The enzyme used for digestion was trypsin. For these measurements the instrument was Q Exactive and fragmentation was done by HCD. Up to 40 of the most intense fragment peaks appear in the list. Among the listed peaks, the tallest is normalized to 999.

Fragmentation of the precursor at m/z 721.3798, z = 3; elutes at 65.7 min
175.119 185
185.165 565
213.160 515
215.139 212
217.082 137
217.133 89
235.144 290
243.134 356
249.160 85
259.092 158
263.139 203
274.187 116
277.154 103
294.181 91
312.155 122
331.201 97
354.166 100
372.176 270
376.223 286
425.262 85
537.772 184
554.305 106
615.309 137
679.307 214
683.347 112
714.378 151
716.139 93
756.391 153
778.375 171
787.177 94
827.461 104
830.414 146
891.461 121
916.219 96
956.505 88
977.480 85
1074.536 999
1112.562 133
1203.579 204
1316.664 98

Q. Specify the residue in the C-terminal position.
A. It is arginine (R).

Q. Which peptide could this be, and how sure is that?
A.
1) VLYVIEELEPFFEEHIR: 0.99

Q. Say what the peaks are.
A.
1074.536: y8
185.165: a2
213.160: b2
243.134: IE internal
235.144: YV-CO internal
376.223: b3
372.176: IEE internal
215.139: IE-CO internal
1203.579: y9
263.139: YV internal
175.119: y1
537.772: y8++
259.092: EE internal
830.414: y6
683.347: y5
554.305: y4
277.154: LY internal
354.166: IEE-H2O internal
1316.664: y10
425.262: y3
977.480: y7
249.160: LY-CO internal